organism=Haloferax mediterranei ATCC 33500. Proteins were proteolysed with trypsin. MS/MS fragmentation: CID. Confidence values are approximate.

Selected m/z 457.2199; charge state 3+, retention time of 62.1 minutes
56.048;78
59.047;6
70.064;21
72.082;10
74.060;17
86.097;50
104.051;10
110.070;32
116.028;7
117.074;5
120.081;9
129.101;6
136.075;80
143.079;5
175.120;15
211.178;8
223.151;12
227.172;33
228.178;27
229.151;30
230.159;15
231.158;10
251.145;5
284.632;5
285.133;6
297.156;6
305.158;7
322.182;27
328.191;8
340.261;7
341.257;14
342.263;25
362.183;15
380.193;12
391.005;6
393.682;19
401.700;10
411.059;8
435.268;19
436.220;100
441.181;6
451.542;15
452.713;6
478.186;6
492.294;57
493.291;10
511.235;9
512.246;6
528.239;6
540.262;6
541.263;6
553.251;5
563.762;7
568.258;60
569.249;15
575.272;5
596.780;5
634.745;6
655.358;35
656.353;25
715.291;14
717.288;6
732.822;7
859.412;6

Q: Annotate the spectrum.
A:
ion	m/z
L/I immonium	86.097
M immonium	104.051
H immonium	110.070
b2-H2O 2+	117.074
F immonium	120.081
Y immonium	136.075
y1	175.120
b5 2+	284.632
y2-NH3	305.158
b3-H2O	362.183
b3	380.193
y6 2+	401.700
y3	435.268
precursor-NH3 3+	451.542
y4	492.294
b4	511.235
a5	540.262
b5	568.258
y5	655.358
b6	715.291
y7	859.412

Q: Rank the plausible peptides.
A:
* HIEMGM[Oxidation]YGIFR: 99%